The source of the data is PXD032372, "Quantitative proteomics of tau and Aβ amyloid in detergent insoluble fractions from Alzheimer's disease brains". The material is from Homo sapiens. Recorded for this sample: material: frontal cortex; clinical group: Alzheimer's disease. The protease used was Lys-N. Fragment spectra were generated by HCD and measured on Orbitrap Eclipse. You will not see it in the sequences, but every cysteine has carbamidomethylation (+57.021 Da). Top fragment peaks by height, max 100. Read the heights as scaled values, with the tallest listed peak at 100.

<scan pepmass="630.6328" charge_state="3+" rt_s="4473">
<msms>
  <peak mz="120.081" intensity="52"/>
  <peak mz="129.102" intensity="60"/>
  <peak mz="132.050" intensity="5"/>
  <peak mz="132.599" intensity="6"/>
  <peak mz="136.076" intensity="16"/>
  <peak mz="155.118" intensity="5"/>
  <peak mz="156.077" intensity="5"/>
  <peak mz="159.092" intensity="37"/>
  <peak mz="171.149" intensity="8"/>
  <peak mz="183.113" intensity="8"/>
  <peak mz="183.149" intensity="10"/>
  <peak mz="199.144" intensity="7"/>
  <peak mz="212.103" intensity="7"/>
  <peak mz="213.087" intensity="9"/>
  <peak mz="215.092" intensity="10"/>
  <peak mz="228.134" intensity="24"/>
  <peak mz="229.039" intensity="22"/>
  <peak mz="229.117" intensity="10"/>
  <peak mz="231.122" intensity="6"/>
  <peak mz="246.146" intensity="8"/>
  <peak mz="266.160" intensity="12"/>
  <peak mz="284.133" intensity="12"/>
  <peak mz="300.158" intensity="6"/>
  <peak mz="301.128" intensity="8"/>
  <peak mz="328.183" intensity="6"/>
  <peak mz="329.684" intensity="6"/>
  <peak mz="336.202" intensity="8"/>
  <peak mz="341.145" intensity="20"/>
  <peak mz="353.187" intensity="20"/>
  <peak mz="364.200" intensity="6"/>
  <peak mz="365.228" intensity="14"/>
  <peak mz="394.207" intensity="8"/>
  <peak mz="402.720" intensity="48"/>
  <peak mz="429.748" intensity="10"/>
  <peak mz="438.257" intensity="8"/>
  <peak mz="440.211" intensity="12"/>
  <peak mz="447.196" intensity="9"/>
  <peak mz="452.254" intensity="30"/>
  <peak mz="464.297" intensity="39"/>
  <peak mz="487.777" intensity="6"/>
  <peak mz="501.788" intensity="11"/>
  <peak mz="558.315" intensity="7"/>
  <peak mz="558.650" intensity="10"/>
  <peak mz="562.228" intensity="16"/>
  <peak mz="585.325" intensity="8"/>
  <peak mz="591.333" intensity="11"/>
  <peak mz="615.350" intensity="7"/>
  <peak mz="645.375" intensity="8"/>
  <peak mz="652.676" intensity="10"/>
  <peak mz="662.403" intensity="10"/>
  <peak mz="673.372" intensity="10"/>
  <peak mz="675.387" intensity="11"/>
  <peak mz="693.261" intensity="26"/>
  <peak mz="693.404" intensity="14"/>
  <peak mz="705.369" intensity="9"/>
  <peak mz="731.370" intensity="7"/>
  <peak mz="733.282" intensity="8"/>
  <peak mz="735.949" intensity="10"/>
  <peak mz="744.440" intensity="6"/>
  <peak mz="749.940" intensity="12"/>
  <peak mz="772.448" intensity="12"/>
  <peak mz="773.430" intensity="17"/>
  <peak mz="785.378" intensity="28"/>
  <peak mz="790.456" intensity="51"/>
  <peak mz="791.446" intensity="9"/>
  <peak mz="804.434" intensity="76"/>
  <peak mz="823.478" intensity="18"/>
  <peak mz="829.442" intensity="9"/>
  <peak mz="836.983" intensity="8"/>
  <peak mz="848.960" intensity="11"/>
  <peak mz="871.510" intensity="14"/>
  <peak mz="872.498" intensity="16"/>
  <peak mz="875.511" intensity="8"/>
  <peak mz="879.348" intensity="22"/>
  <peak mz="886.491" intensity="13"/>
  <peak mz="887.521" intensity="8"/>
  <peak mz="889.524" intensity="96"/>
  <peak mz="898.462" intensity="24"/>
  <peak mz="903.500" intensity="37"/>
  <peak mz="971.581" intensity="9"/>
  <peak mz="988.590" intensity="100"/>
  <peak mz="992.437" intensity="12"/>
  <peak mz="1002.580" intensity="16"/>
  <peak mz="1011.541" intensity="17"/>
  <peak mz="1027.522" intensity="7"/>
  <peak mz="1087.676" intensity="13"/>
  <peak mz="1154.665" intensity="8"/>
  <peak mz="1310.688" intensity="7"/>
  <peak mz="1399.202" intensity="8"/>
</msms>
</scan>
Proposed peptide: KIAENNDLLWMDYHQ
Confidence in the match: 0.90
Modified residues: none
Molecular formula: C84H124N22O26S
Cleavages seen: 7 of 14
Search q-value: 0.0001
Protein match: Myc box-dependent-interacting protein 1 (BIN1, O00499)
Residues: 102-116
Organism: Homo sapiens
Measured neutral mass: 1888.877 Da
Stretches of unproven order: K1-D7, H14-Q15
Fragment assignments: imm W (159.092) | b7 (785.378) | y5 (693.261) | b8 (898.462) | y6 (879.348) | b9 (1011.541) | y4 (562.228) | imm Y (136.076) | y2 (284.133) | y7 (992.437) | y3 (447.196)
Likely interfering peptide: KHVVPNEVVVQRLFQV, charge 3, m/z 631.03; its peaks: y2 (246.146) | b2 (266.160) | b3 (365.228) | b4 (464.297) | y6 (790.456) | b7 (804.434) | y7 (889.524) | b8 (903.500) | y8 (988.590)